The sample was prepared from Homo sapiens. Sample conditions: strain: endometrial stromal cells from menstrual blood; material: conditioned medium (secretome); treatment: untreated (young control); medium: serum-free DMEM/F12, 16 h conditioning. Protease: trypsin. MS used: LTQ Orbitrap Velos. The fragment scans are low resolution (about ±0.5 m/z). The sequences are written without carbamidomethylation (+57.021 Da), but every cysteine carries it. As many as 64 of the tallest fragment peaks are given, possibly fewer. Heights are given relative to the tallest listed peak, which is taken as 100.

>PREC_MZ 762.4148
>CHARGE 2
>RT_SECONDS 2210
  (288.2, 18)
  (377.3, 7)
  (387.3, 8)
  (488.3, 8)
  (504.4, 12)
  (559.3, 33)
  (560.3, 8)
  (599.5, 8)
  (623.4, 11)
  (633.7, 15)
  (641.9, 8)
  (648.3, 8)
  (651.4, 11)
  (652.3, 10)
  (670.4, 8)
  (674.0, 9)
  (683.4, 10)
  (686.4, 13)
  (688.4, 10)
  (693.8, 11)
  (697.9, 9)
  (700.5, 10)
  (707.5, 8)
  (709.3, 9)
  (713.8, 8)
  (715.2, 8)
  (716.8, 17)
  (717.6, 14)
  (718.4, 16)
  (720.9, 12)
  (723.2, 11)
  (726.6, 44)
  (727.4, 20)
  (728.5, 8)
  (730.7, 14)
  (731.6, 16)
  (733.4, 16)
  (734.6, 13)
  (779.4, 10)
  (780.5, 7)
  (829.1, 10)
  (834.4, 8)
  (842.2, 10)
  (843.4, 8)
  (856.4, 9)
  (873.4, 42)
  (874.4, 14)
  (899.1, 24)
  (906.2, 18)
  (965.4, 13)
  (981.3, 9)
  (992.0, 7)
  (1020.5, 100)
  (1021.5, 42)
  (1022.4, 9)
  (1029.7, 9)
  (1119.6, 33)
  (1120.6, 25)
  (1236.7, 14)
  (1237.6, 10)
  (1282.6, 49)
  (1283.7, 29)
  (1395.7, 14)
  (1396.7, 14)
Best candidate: KIYVFQGEAAEIR
Est. probability: 99%
Molecular formula: C70H110N18O20
Mass error: +0.4 ppm
Intensity explained: 53%
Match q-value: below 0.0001
Protein: Chondroitin sulfate proteoglycan 4 (CSPG4, Q6UVK1)
Protein positions: 1246-1258
Taxon: Homo sapiens
Measured neutral mass: 1522.815 Da
Order not fixed by the main ion series: A10-E11, I12-R13
Labelled peaks: 1020.5 is y9, 1282.6 is y11, 873.4 is y8, 1021.5 is y9 isotope, 559.3 is y5, 1119.6 is y10, 1283.7 is y11 isotope, 1120.6 is y10 isotope, 288.2 is y2, 1396.7 is y12 isotope, 1236.7 is b11, 874.4 is y8 isotope, 1395.7 is y12, 965.4 is b8, 504.4 is b4, 651.4 is b5, 623.4 is a5, 688.4 is y6, 779.4 is b6, 1237.6 is b11 isotope, 856.4 is y8-NH3, 641.9 is y11++, 488.3 is y4, 387.3 is b3-H2O, 377.3 is a3